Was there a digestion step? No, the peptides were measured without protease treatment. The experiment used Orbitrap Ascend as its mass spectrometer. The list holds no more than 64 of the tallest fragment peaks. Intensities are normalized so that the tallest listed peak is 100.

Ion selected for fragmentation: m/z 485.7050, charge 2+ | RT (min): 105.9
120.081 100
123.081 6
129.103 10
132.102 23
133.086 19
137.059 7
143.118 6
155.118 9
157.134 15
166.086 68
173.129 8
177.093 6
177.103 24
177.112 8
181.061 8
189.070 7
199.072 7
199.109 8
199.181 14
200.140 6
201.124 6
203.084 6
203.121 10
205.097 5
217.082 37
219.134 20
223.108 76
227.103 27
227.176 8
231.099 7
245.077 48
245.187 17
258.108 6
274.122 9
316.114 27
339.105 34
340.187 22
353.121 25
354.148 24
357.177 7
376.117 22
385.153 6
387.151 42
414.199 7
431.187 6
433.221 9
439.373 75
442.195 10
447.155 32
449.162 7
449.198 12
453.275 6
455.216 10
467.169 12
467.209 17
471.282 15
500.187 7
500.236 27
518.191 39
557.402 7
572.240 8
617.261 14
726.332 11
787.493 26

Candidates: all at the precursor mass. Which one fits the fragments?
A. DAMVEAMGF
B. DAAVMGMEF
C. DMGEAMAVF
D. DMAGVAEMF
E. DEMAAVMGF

DEMAAVMGF, candidate E. The b and y ion matches total 4 for A, 3 for B, 1 for C, 1 for D and 9 for E.

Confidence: 99%
Peak labels:
- 120.081: imm(F)
- 223.108: y2
- 166.086: y1
- 245.077: b2
- 518.191: b5
- 217.082: a2
- 447.155: b4
- 354.148: y3
- 376.117: b3
- 617.261: b6
- 726.332: y7
- 274.122: int(MAA)
- 500.187: b5-H2O
- 205.097: y2-H2O